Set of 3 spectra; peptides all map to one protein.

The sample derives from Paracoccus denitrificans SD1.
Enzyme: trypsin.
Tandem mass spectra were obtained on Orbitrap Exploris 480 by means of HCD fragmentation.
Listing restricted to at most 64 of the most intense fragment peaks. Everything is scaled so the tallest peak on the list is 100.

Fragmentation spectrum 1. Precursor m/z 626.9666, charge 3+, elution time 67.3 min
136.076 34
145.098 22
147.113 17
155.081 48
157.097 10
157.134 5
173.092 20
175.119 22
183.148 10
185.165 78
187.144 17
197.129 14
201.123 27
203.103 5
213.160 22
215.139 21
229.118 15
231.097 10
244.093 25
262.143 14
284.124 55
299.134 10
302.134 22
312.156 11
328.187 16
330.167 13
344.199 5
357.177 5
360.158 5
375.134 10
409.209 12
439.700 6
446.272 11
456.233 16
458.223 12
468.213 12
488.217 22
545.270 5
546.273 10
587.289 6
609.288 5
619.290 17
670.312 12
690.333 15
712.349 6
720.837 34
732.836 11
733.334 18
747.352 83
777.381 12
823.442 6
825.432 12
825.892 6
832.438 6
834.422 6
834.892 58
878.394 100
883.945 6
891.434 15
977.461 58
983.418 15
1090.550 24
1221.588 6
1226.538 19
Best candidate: ATEIGADMLVMGAYGHSR
Confidence: high
Interpreted peaks: {"136.076": "Imm-Y", "145.098": "a(2)+", "155.081": "b(2)-H2O+", "173.092": "b(2)+", "175.119": "y(1)+", "203.103": "int. TE-CO", "231.097": "int. TE", "244.093": "int. GAD", "284.124": "b(3)-H2O+", "302.134": "b(3)+", "344.199": "int. MLV", "357.177": "int. IGAD", "360.158": "int. DML", "375.134": "int. GADM", "439.700": "y(8)++", "456.233": "y(4)+", "619.290": "y(5)+", "690.333": "y(6)+", "732.836": "y(14)++", "733.334": "y(14)++ isotope", "747.352": "y(7)+", "878.394": "y(8)+", "977.461": "y(9)+", "1090.550": "y(10)+", "1221.588": "y(11)+"}
Probable second peptide in the scan: VIDITLDKDEQAMFDK (3+, m/z 627.65): y(1)+ 147.113, b(2)+ 213.160, b(3)+ 328.187, y(3)+ 409.209, y(8)+ 983.418, y(10)+ 1226.538

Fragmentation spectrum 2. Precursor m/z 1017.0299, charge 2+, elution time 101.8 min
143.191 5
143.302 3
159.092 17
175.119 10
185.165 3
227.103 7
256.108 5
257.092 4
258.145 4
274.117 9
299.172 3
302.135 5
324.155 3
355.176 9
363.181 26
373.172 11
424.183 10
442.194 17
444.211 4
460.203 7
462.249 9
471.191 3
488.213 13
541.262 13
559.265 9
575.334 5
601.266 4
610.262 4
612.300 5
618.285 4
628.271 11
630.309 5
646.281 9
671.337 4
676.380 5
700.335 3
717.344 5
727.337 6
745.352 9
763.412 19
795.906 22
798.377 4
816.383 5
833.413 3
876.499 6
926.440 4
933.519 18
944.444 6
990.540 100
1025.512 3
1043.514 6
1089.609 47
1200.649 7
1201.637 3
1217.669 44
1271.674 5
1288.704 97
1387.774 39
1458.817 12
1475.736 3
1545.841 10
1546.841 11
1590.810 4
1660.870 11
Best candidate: WSVDSAVAQVGGLSTLVGMR
Confidence: high
Interpreted peaks: {"159.092": "Imm-W", "175.119": "y(1)+", "256.108": "b(2)-H2O+", "258.145": "int. SAV", "274.117": "b(2)+", "299.172": "int. VAQ", "302.135": "int. SVD", "355.176": "b(3)-H2O+", "363.181": "y(3)+", "373.172": "int. VDSA", "462.249": "y(4)+", "488.213": "b(4)+", "575.334": "y(5)+", "618.285": "a(6)+", "628.271": "b(6)-H2O+", "646.281": "b(6)+", "676.380": "y(6)+", "727.337": "b(7)-H2O+", "745.352": "b(7)+", "763.412": "y(7)+", "798.377": "b(8)-H2O+", "816.383": "b(8)+", "876.499": "y(8)+", "926.440": "b(9)-H2O+", "933.519": "y(9)+", "944.444": "b(9)+", "990.540": "y(10)+", "1025.512": "b(10)-H2O+", "1043.514": "b(10)+", "1089.609": "y(11)+", "1200.649": "y(12)-NH3+", "1217.669": "y(12)+", "1271.674": "y(13)-NH3+", "1288.704": "y(13)+", "1387.774": "y(14)+", "1458.817": "y(15)+", "1545.841": "y(16)+", "1546.841": "y(16)+ isotope", "1660.870": "y(17)+"}

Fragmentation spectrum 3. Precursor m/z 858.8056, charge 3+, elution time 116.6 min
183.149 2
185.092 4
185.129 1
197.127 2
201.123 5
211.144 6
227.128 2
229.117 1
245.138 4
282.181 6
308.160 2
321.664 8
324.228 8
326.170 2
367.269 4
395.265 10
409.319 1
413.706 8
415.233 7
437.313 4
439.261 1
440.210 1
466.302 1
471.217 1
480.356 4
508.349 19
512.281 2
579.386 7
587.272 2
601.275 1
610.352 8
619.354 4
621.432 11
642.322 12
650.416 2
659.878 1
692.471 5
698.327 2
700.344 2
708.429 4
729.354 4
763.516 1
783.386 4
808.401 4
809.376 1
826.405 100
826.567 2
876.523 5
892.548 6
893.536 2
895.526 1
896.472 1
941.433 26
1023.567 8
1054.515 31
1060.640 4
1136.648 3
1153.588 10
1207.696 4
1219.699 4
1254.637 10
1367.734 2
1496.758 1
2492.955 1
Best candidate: ALPLLIAAESVEITVIDPSPSGPER
Confidence: high
Interpreted peaks: {"183.149": "int. LP-CO", "185.092": "int. PS", "185.129": "b(2)+", "201.123": "int. TV", "211.144": "int. LP", "229.117": "int. VE", "282.181": "b(3)+", "321.664": "y(6)++", "324.228": "int. LPL", "326.170": "int. IDP", "367.269": "a(4)+", "395.265": "b(4)+", "413.706": "y(8)++", "437.313": "int. LPLL", "471.217": "y(9)++", "480.356": "a(5)+", "508.349": "b(5)+", "579.386": "int. PLLIAA", "621.432": "b(6)+", "642.322": "y(6)+", "692.471": "b(7)+", "729.354": "y(7)+", "763.516": "b(8)+", "808.401": "y(8)-H2O+", "809.376": "y(8)-NH3+", "826.405": "y(8)+", "892.548": "b(9)+", "941.433": "y(9)+", "1054.515": "y(10)+", "1060.640": "b(11)-H2O+", "1153.588": "y(11)+", "1207.696": "b(12)+", "1254.637": "y(12)+", "1496.758": "y(14)+"}

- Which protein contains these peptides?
  UspA domain protein (Pden_1849, A1B352).

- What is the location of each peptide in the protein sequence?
  WSVDSAVAQVGGLSTLVGMR (86-105), ALPLLIAAESVEITVIDPSPSGPER (173-197), ATEIGADMLVMGAYGHSR (235-252).

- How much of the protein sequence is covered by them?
  63/277 residues (23%).